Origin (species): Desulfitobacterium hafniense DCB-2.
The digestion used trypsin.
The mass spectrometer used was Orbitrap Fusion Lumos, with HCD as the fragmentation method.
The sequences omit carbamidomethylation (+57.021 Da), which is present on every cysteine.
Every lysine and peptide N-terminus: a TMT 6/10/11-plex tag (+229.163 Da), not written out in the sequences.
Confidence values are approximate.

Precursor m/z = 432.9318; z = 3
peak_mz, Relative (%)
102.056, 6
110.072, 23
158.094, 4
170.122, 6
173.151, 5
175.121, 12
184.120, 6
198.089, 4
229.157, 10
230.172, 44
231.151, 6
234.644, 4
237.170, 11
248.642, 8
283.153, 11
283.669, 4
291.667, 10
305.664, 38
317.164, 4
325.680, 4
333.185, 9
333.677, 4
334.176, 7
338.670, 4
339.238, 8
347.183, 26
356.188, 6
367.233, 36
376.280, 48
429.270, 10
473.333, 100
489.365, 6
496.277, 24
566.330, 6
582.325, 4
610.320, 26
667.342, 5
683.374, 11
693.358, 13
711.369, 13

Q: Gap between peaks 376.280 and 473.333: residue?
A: Observed difference: 97.053. Matching residue: proline (P). Residue mass: 97.053.

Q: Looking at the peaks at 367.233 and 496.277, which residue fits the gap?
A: The gap comes to 129.044. The residue that fits is glutamate (E), residue mass 129.043.

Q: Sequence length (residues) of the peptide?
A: 7 residues in total.

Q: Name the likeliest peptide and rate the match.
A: HENTLPK (prob. 0.98)

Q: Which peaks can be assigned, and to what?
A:
mz,ion
376.28,y_1
473.33,y_2
237.17,y_2^2
367.23,b_1
184.12,b_1^2
496.28,b_2
248.64,b_2^2
610.32,b_3
305.66,b_3^2
711.37,b_4
356.19,b_4^2
693.36,b_4-H2O
347.18,b_4-H2O^2
339.24,a_1
582.33,a_3
683.37,a_4
102.06,E immonium
110.07,H immonium
230.17,cleaved tag